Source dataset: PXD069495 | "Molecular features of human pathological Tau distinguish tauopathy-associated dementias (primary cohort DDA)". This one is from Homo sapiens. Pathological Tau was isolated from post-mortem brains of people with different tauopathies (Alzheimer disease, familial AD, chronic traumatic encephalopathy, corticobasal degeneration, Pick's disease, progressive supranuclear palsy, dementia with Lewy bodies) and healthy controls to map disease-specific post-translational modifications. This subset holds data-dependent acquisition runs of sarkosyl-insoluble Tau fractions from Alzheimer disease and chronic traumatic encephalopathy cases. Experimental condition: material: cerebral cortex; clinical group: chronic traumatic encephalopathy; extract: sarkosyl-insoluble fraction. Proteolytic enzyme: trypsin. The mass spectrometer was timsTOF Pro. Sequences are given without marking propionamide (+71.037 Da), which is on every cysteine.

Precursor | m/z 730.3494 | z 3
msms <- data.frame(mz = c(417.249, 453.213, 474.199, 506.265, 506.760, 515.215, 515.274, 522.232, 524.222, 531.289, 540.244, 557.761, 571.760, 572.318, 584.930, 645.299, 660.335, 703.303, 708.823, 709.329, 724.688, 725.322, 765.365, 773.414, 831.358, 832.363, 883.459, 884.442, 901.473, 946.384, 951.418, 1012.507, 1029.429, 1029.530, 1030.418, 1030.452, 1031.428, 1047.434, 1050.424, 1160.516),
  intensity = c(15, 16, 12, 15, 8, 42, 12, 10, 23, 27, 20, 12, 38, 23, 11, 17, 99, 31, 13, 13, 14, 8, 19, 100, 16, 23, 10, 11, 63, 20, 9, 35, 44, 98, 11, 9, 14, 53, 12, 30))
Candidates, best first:
- HDLSSYQDTIQQLENELR	confident, 99%
Molecular formula: C92H145N27O35; Mass error: -6.1 ppm; Intensity explained: 88%; Backbone bonds with an ion: 13 of 17; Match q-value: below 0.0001; Protein's organism: Homo sapiens; Neutral mass: 2188.026 Da
Annotated peaks:
- y3, 417.249
- b4, 453.213
- y8-H2O++, 506.265
- y8-NH3++, 506.760
- b9-H2O++, 515.215
- y8++, 515.274
- b5-H2O, 522.232
- b9++, 524.222
- y4, 531.289
- b5, 540.244
- b10-H2O++, 571.760
- y5, 660.335
- b6, 703.303
- b12++, 708.823
- b12++ isotope, 709.329
- p-NH3+++, 724.688
- b13++, 765.365
- y6, 773.414
- b7, 831.358
- y7-H2O, 883.459
- y7-NH3, 884.442
- y7, 901.473
- b8, 946.384
- b16++, 951.418
- y8-NH3, 1012.507
- b9-H2O, 1029.429
- y8, 1029.530
- b9-NH3, 1030.418
- b9-NH3 isotope, 1031.428
- b9, 1047.434
- b10, 1160.516